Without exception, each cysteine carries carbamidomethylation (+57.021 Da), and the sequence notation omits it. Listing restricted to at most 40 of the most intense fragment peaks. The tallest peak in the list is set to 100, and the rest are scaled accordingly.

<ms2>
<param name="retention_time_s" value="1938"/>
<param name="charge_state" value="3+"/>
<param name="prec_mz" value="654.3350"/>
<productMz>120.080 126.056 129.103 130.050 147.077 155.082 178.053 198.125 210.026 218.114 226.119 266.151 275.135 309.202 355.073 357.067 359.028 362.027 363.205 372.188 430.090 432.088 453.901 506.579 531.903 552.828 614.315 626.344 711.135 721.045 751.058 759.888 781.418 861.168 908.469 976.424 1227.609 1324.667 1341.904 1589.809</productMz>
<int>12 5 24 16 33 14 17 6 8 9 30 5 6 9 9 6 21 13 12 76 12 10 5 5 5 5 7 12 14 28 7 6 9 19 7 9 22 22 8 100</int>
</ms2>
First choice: KVNPFRPGDSEPPPAPGAQ
Chance of being right: 0.90
PTMs: none | Theoretical neutral mass: 1959.9803 Da | Share of listed intensity explained: 58% | Bonds covered: 7 of 18 | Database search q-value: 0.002 | Protein's organism: Homo sapiens | Precursor neutral mass: 1959.983 Da | Order taken from the database: K1-E11
Fragment ions: b15 (1589.809); y4 (372.188); y1 (147.077); internal APG (226.119); b12 (1324.667); b11 (1227.609); y1-NH3 (130.050); internal PG (155.082); b6-NH3++ (363.205); imm. F (120.080); y2 (218.114); b11++ (614.315); b14++ (759.888); y3 (275.135); internal PPA (266.151)

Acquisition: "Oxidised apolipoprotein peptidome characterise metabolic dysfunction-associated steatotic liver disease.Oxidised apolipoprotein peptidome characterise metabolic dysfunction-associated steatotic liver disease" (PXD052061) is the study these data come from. organism=Homo sapiens. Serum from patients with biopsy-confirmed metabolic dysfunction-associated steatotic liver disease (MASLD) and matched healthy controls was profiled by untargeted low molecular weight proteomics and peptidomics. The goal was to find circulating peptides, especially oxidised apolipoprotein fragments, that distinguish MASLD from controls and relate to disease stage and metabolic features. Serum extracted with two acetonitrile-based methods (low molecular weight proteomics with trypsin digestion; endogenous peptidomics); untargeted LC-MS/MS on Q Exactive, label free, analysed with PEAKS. No enzymatic digestion preceded the measurement of these peptides. Mass spectrometer used: Q Exactive.